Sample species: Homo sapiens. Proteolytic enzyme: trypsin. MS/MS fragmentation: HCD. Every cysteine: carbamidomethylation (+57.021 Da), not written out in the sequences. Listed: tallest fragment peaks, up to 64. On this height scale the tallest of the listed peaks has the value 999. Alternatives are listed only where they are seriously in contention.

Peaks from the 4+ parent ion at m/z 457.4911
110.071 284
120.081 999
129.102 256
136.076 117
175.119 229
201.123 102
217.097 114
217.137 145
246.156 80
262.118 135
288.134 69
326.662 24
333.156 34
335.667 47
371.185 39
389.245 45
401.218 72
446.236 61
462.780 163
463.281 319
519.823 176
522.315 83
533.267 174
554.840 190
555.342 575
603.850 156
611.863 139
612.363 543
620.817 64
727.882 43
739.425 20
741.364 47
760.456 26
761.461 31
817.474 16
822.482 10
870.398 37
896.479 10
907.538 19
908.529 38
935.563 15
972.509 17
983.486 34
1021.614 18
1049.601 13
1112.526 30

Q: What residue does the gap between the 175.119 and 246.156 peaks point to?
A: The peaks are 71.037 apart, matching alanine (A) with residue mass 71.037.

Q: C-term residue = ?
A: Arginine, symbol R.

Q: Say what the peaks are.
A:
110.071,Imm-H
175.119,y(1)
217.137,a(2)
246.156,y(2)
326.662,y(6)-H2O++
335.667,y(6)++
371.185,y(7)++
446.236,y(4)
533.267,y(5)
620.817,y(11)++
727.882,y(13)++
741.364,y(7)
870.398,y(8)
983.486,y(9)
1112.526,y(10)

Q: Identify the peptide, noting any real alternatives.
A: {"MLQTLKELEAHSAEAR": "99%"}

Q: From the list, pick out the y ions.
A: y1, y2, y4, y5, y6, y7, y8, y9, y10, y11 and y13.

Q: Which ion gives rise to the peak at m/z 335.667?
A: The signal at m/z 335.667 is annotated y(6)++: the last 6 residues (HSAEAR), charge 2+.